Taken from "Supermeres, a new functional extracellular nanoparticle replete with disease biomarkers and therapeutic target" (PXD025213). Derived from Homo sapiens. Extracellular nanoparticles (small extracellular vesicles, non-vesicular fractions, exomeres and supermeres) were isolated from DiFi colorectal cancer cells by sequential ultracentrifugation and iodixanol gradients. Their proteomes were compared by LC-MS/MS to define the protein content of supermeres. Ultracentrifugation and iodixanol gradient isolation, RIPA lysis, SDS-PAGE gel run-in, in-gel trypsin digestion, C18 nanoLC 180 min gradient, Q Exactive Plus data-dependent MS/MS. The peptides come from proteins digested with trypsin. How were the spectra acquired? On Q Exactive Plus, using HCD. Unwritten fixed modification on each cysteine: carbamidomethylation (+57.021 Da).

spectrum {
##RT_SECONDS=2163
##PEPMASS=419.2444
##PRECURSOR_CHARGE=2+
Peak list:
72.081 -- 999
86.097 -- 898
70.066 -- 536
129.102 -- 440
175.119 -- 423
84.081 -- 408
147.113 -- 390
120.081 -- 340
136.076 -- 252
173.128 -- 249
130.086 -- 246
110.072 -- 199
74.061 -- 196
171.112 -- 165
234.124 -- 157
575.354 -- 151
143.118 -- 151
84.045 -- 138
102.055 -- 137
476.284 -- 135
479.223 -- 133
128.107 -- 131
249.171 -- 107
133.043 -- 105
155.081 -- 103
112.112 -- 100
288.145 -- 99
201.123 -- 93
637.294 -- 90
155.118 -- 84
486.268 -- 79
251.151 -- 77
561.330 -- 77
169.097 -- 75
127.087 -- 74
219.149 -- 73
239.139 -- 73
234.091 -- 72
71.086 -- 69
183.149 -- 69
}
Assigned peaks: -
Peptide: no confident match
Measured neutral mass: 836.474 Da